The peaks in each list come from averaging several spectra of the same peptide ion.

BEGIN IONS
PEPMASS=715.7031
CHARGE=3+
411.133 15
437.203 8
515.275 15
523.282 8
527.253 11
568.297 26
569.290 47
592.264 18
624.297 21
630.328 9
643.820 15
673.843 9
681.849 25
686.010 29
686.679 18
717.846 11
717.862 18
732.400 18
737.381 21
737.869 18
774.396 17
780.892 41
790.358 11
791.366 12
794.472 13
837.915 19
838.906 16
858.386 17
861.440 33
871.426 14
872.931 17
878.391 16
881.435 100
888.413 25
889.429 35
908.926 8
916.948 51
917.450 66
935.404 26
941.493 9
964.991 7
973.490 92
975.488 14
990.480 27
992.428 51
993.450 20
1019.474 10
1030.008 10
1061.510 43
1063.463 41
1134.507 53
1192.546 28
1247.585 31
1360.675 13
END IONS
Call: AQLASNSLLLAAGGGHDAWHR (prob. 0.99)
Modifications: none
Formula: C93H145N31O28
Backbone bonds with an ion: 15 of 20
Order taken from the database: A1-Q2, G15-D17, A18-W19, H20-R21
Labelled peaks: 569.290 (y(4)) | 878.391 (y(7)) | 935.404 (y(8)) | 992.428 (y(9)) | 1063.463 (y(10)) | 1134.507 (y(11)) | 1247.585 (y(12)) | 624.297 (y(12)^2+) | 1360.675 (y(13)) | 737.381 (y(14)^2+) | 780.892 (y(15)^2+) | 837.915 (y(16)^2+) | 881.435 (y(17)^2+) | 916.948 (y(18)^2+) | 973.490 (y(19)^2+) | 917.450 (b(19)^2+) | 872.931 (y(17)-NH3^2+) | 964.991 (y(19)-NH3^2+) | 908.926 (b(19)-NH3^2+)

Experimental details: Species sampled: Zea mays. Ions fragmented via CID.